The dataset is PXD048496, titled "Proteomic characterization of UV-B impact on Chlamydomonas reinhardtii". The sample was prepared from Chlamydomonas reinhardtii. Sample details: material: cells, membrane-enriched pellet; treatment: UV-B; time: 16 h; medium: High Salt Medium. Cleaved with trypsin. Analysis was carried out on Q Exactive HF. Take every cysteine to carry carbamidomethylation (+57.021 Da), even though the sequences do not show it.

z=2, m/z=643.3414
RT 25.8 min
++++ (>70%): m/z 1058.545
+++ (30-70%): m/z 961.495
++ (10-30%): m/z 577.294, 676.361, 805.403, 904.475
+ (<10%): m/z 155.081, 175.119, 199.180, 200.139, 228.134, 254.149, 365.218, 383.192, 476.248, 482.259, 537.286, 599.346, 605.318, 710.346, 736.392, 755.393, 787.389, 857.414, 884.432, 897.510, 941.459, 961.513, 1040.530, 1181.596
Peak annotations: 175.119 y1, 476.248 y4, 577.294 y5, 676.361 y6, 805.403 y7, 904.475 y8, 961.495 y9, 1058.545 y10, 228.134 b2, 787.389 y7-H2O, 1040.530 y10-H2O, 200.139 a2, 155.081 PG internal, 254.149 PGV internal, 383.192 PGVE internal, 482.259 PGVEV internal
Top hit: NLPGVEVTSVDR
Probability: 0.99
Modified residues: none; Formula: C54H92N16O20; Bond coverage: 8 of 11; Source protein: Large ribosomal subunit protein uL4 C-terminal domain-containing protein (CHLRE_09g397697v5, A8J0I0); Organism: Chlamydomonas reinhardtii